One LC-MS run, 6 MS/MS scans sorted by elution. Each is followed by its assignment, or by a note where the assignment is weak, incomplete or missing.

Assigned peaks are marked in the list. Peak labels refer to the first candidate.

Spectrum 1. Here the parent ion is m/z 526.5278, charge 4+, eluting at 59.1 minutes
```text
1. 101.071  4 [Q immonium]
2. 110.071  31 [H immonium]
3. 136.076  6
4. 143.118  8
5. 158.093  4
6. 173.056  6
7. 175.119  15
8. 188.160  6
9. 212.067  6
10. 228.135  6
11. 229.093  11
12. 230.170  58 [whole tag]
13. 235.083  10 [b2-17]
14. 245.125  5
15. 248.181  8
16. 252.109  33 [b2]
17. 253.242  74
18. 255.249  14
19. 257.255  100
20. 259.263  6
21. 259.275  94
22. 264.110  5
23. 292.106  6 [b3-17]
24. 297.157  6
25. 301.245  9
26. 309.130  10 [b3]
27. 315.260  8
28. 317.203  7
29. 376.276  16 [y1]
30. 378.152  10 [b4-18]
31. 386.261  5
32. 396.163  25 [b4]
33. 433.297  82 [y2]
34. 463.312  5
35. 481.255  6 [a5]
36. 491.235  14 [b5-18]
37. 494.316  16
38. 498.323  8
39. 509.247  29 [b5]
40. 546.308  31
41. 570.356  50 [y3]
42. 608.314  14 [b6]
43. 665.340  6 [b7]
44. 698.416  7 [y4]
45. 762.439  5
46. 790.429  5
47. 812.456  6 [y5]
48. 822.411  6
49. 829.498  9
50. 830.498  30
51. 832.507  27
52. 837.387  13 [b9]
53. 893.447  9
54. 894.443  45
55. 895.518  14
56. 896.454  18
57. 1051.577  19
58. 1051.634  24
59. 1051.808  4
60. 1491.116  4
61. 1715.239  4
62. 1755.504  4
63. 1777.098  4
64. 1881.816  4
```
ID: NHGSLVGDGIINNNQHGK(+229.16)
Reliability: 0.99
Modifications: a TMT 6/10/11-plex tag on K18 | Molecular formula: C85[13C]4H144N29[15N]O29 | Theoretical neutral mass: 2102.0820 Da | Precursor mass error: +0.0 ppm | Protein match: Putative C1q domain containing protein MgC1q9 (MgC1q9, F0V446)

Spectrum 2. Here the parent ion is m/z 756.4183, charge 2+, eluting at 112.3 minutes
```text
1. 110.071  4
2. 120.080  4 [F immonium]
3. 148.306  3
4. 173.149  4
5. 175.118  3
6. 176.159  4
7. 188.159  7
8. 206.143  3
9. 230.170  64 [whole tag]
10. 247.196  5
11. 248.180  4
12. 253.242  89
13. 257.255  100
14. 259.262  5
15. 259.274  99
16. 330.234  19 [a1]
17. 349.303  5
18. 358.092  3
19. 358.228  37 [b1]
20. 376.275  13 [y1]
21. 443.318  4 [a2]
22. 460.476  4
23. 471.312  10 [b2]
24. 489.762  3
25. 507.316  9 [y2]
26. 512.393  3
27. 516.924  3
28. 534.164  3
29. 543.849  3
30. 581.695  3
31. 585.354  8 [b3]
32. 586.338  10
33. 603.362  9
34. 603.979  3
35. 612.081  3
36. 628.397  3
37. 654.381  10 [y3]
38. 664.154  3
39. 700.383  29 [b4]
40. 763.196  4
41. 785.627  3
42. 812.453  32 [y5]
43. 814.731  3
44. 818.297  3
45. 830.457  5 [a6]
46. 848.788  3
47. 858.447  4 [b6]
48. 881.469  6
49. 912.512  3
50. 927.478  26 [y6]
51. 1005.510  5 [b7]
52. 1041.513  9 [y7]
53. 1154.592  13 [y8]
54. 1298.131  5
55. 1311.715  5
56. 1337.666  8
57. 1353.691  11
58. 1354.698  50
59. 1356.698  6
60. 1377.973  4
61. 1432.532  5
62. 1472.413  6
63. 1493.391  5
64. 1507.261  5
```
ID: (+229.16)-QINN(+0.98)GTFMK(+229.16)
Reliability: 0.99
Modifications: a TMT 6/10/11-plex tag on the N-terminus, deamidation on N4 and a TMT 6/10/11-plex tag on K9 | Molecular formula: C61[13C]8H112N14[15N]2O19S | Theoretical neutral mass: 1510.8219 Da | Precursor mass error: +0.1 ppm | Protein match: Large ribosomal subunit protein uL30 (MGAL_10B033177, A0A8B6E6I0)

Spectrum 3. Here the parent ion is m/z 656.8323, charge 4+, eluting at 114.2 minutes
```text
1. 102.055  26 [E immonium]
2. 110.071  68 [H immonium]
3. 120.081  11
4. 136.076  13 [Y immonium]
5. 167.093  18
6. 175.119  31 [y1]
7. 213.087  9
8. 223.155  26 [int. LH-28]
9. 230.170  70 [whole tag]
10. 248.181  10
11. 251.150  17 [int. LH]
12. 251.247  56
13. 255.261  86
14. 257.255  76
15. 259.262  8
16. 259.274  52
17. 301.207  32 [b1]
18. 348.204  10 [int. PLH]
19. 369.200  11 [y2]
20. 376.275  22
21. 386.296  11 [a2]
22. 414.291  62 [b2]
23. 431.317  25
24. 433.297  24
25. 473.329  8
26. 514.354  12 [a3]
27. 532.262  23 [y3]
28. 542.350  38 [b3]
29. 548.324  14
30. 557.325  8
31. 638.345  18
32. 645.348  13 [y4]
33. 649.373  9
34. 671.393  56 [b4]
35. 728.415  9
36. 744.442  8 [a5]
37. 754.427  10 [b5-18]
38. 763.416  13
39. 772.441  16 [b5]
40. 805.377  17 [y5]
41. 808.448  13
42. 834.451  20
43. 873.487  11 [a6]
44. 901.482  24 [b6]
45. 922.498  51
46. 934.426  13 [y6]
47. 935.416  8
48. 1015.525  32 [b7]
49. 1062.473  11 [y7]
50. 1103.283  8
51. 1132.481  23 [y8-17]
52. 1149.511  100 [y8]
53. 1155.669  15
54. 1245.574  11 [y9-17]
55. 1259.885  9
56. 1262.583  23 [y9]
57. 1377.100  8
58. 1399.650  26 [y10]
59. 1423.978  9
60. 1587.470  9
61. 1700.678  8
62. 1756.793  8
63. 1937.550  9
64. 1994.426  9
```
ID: (+229.16)-ALQETENPLHISQEC(+57.02)LYH(+57.02)R
Reliability: 0.90
Modifications: a TMT 6/10/11-plex tag on the N-terminus, carbamidomethylation on C15 and carbamidomethylation on H18 | Molecular formula: C110[13C]4H179N32[15N]O36S | Theoretical neutral mass: 2623.3016 Da | Precursor mass error: -0.6 ppm | Protein match: Tektin (MGAL_10B026084, A0A8B6GHQ1)

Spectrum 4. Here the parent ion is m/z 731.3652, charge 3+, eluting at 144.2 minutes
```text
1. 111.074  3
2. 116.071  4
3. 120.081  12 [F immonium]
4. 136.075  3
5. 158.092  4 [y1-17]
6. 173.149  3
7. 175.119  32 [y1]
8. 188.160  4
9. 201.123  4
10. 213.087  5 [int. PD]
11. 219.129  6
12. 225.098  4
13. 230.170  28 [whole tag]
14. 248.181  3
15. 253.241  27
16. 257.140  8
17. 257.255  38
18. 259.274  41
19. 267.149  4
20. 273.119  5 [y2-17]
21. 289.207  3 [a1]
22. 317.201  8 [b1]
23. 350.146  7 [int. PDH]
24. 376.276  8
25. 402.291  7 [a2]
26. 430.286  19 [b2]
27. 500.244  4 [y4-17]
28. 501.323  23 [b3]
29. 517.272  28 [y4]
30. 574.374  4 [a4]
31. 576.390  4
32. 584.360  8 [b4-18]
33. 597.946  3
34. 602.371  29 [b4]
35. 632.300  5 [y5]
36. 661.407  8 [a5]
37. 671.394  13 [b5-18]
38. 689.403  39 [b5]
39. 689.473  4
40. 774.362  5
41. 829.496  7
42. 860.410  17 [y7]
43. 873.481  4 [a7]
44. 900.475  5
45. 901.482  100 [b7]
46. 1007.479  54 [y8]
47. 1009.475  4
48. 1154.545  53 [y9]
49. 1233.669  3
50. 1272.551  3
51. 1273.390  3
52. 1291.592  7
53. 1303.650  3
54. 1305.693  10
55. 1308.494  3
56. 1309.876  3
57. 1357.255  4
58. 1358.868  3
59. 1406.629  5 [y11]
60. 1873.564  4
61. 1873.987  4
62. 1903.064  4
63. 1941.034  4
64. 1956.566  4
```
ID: (+229.16)-SIATSPDHFFEVDNLDR
Reliability: 0.99
Modifications: a TMT 6/10/11-plex tag on the N-terminus | Molecular formula: C94[13C]4H147N24[15N]O32 | Theoretical neutral mass: 2191.0749 Da | Precursor mass error: -0.5 ppm | Protein match: Collagen, type VI, alpha (MGAL_10B046108, A0A8B6EL31)

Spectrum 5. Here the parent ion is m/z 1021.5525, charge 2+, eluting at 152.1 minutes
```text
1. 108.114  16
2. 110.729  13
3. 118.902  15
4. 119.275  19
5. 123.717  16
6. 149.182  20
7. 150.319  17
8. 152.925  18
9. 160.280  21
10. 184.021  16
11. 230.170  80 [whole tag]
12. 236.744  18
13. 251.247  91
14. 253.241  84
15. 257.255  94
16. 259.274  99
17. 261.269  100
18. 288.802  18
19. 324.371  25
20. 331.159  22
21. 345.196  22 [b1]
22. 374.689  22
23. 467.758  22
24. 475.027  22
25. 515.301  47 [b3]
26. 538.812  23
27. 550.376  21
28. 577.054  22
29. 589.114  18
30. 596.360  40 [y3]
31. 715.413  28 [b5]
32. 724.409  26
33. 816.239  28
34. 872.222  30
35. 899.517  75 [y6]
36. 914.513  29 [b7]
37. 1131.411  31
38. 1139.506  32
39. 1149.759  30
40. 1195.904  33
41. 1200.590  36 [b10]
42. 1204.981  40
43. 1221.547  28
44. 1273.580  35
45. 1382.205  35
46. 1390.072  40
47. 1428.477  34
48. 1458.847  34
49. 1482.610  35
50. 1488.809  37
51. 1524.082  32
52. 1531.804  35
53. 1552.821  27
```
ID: (+229.16)-DLGLSAQNN(+0.98)GVFYGK(+229.16)
Reliability: 0.55
Alternative assignments: anything else (confidence 0.45)

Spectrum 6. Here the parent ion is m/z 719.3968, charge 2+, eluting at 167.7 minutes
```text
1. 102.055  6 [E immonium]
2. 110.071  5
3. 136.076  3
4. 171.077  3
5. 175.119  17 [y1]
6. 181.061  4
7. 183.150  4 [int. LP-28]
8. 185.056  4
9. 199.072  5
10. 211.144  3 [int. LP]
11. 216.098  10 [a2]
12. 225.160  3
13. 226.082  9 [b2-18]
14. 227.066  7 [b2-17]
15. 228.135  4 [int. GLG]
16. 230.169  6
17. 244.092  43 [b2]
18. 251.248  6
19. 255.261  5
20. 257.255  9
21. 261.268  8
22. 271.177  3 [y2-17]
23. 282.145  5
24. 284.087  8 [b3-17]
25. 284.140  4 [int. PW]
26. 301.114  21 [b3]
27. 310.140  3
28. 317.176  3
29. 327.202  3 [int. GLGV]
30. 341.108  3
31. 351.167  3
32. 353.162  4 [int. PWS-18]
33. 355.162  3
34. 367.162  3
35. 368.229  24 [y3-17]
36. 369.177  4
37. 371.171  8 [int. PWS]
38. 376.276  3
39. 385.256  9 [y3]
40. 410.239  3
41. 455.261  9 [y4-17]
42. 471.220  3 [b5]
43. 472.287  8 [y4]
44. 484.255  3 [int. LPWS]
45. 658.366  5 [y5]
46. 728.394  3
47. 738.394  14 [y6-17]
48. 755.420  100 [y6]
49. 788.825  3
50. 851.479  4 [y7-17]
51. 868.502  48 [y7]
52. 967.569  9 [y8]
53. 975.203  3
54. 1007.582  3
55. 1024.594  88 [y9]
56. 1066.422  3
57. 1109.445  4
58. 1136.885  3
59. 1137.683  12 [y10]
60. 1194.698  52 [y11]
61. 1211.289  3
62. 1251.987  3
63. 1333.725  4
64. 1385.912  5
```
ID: NEGLGVLPWSPLR
Reliability: 0.99
Modifications: none | Molecular formula: C66H104N18O18 | Theoretical neutral mass: 1436.7776 Da | Precursor mass error: +1.0 ppm | Protein match: NADP-dependent oxidoreductase domain-containing protein (MGAL_10B063621, A0A8B6GN13)

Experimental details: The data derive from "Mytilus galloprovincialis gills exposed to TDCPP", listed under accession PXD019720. Sample source (organism): Mytilus galloprovincialis. Mediterranean mussels were exposed for 7 and 28 days to seawater (control), an acetone solvent control, or 10 µg/L of the flame retardant TDCPP, and their gill proteomes were compared. Gill protein pools from the six treatments were labelled with TMT 6-plex, with one pool per treatment in each of three multiplexed experiments. Each experiment was split into eight high-pH reversed-phase fractions. Experimental condition: run type: fraction series; material: gills; mixed conditions: control, solvent control (acetone) and TDCPP 10 µg/L at 7 and 28 days; extract: high pH reversed-phase peptide fraction; fraction: fraction 5. Digest: trypsin. Acquisition instrument: LTQ Orbitrap Elite.